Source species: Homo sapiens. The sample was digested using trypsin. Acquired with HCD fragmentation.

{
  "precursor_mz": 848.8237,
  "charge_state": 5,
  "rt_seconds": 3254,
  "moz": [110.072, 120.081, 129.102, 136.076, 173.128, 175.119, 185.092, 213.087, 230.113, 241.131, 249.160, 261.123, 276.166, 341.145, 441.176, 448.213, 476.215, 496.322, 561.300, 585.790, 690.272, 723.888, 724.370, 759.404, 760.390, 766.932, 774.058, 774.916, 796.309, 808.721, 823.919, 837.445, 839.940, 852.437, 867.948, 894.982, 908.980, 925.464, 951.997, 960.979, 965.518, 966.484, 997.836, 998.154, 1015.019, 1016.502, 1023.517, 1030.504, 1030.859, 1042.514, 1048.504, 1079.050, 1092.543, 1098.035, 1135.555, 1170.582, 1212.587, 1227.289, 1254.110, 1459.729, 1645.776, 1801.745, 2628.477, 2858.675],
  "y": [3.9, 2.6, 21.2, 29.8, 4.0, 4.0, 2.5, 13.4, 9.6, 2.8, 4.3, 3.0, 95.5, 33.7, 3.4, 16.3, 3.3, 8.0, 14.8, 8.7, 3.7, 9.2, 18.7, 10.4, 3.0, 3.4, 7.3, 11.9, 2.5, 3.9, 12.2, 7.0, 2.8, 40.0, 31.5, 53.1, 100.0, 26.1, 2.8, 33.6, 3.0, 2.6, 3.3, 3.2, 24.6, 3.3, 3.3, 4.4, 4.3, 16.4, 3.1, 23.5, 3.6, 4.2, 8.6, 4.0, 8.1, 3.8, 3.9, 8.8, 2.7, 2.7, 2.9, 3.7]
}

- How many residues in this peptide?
  The peptide is 38 residues long.

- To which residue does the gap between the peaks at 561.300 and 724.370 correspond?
  Between the peaks lies a gap of 163.070, matching tyrosine (Y), for which the residue mass is 163.063.

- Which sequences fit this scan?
  (ac)-VDSVYRTRSLGVAAEGLPDQYADGEAARVWQLYIGDTR
Reliability: 99%

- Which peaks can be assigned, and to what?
  175.119 (y1); 276.166 (y2); 448.213 (y4); 561.300 (y5); 724.370 (y6); 837.445 (y7); 774.916 (y13++); 867.948 (y15++); 925.464 (y16++); 960.979 (y17++); 1042.514 (y18++); 1212.587 (y21++); 808.721 (y21+++); 723.888 (b13++); 759.404 (b14++); 823.919 (b15++); 852.437 (b16++); 908.980 (b17++); 1015.019 (b19++); 1079.050 (b20++); 774.058 (b21+++); 1030.504 (b29+++); 1092.543 (b30+++); 1227.289 (b33+++); 1098.035 (y19-NH3++); 185.092 (int. PD-CO); 213.087 (int. PD); 341.145 (int. PDQ); 690.272 (int. PDQYAD); 136.076 (imm. Y)

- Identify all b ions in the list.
  b13, b14, b15, b16, b17, b19, b20, b21, b29, b30 and b33.

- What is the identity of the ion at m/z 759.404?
  Assignment for m/z 759.404: b14++, i.e. the first 14 residues (VDSVYRTRSLGVAA), charge 2+.

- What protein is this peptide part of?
  Glycine N-methyltransferase (GNMT, Q14749), residues 2 to 39.

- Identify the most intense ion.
  The ion b17++ gives the peak at m/z 908.980; it corresponds to the first 17 residues (VDSVYRTRSLGVAAEGL), charge 2+.